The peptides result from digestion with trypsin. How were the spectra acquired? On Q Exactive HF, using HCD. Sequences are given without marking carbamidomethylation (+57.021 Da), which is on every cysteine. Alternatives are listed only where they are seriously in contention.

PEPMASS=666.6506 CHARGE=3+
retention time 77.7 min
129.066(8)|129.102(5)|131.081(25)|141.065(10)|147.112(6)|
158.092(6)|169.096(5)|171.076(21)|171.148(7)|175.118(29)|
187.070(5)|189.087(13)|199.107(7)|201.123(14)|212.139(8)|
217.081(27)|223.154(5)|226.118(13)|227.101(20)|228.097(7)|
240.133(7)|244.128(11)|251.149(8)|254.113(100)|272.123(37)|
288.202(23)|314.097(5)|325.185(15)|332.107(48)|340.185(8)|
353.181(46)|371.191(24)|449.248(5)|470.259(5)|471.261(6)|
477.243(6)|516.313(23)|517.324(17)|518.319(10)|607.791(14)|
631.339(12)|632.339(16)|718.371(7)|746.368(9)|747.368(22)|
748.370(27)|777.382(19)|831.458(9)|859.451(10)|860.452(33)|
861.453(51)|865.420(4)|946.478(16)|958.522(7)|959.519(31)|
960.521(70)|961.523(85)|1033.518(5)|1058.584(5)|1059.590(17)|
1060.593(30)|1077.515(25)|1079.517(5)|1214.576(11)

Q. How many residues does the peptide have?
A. Residue count: 17.

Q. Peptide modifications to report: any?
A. Modifications to report: none.

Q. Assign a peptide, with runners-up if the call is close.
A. TDDIPELHMDLSDIVER
Confidence: secure

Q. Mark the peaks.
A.
- y1-NH3, 158.092
- y1, 175.118
- a2, 189.087
- b2, 217.081
- b3-H2O, 314.097
- b3, 332.107
- internal-IPE, 340.185
- internal-PELH, 477.243
- y4, 516.313
- y10(2+), 607.791
- y5, 631.339
- y6, 718.371
- y13(2+), 777.382
- y7, 831.458
- y8, 946.478
- y9, 1077.515
- y10, 1214.576

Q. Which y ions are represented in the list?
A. y1, y4, y5, y6, y7, y8, y9, y10 and y13.

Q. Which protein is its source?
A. Ubiquitin carboxyl-terminal hydrolase 32 (Usp32, F8VPZ3), residues 305 to 321.

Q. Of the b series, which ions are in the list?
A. b2 and b3.